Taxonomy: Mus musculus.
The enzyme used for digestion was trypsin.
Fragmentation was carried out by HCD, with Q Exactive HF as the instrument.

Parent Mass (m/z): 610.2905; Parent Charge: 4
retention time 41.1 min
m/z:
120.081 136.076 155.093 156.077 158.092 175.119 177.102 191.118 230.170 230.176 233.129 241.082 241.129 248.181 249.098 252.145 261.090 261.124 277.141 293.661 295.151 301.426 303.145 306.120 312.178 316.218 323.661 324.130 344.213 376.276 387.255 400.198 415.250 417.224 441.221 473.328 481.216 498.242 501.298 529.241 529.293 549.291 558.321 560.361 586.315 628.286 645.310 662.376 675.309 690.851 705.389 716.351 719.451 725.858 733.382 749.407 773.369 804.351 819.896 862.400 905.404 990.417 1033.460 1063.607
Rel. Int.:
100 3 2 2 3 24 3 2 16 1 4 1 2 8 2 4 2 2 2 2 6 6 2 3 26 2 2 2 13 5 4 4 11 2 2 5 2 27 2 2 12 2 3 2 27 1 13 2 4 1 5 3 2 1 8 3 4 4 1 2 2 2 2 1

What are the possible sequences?
(+229.16)-NANGFPYREEEEGAFGEHR (almost certain, 99%)

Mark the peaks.
y1 (175.119); y2 (312.178); y3 (441.221); y4 (498.242); y5 (645.310); y6 (716.351); y7 (773.369); b1 (344.213); b2 (415.250); b3 (529.293); b4 (586.315); b5 (733.382); y1-NH3 (158.092); y2-NH3 (295.151); y4-NH3 (481.216); y5-NH3 (628.286); a1 (316.218); a2 (387.255); a3 (501.298); a4 (558.321); a5 (705.389); internal PY-CO (233.129); internal PY (261.124); internal GEH-H2O (306.120); internal GEH (324.130); internal PYR (417.224); internal PYREE (675.309); internal PYREEE (804.351); imm(F) (120.081); imm(Y) (136.076); intact tag (230.170)

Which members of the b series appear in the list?
b1, b2, b3, b4 and b5.

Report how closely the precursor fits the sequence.
Since the calculated m/z is 610.2885, the error works out to +3.2 ppm.